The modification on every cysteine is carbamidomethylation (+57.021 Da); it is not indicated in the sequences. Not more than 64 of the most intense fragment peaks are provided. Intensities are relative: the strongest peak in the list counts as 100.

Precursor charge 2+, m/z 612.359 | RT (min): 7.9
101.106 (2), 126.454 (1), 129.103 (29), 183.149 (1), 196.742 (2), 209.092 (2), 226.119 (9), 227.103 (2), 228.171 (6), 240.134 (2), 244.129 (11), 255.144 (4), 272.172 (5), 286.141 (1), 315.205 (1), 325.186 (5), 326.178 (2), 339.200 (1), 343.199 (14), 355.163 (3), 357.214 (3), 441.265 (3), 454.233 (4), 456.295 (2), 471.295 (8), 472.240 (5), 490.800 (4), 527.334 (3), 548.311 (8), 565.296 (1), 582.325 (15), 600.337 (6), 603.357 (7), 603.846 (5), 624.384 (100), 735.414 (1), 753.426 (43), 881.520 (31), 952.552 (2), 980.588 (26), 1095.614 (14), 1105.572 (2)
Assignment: KDVKEPALAPR
Certainty: 99%
Chemical formula: C54H94N16O16
Theoretical neutral mass: 1222.7034 Da
Intensity explained: 88%
Bond coverage: 9 of 10
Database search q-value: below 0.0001
Species: Sordaria macrospora
Assigned peaks: 272.172: y2; 456.295: y4; 527.334: y5; 624.384: y6; 753.426: y7; 980.588: y9; 490.800: y9++; 1095.614: y10; 548.311: y10++; 244.129: b2; 343.199: b3; 471.295: b4; 600.337: b5; 881.520: b8; 441.265: b8++; 952.552: b9; 255.144: y2-NH3; 326.178: y3-NH3; 735.414: y7-H2O; 226.119: b2-H2O; 227.103: b2-NH3; 325.186: b3-H2O; 582.325: b5-H2O; 101.106: a1; 315.205: a3; 603.357: precursor-H2O++; 603.846: precursor-NH3++; 228.171: int. VK; 357.214: int. VKE; 472.240: int. DVKE

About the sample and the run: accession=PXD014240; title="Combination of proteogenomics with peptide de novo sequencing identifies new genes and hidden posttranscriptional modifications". Sample species: Sordaria macrospora. The peptides come from proteins digested with trypsin.